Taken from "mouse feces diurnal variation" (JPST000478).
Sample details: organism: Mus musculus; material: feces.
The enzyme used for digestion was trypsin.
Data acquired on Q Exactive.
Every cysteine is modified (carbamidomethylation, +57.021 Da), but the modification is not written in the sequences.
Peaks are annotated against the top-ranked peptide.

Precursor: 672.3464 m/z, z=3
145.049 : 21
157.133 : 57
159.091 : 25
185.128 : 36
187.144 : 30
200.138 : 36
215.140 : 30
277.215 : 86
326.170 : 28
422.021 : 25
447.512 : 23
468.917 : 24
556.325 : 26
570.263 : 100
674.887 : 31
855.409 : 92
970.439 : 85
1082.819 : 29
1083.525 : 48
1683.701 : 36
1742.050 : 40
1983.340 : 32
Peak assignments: 570.263 -> y4, 855.409 -> y6, 970.439 -> y7, 1083.525 -> y8, 185.128 -> b2, 157.133 -> a2, 187.144 -> int LT-CO, 215.140 -> int LT, 159.091 -> immonium W
Interpretation: LAQYELTLLDWVEEHR [strong]
PTMs: none; Molecular formula: C92H139N23O28; Precursor error: +0.7 ppm; Share of listed intensity explained: 53%; Measured neutral mass: 2014.017 Da; Order taken from the database: L1-A2, Q3-L8, W11-V12, E13-R16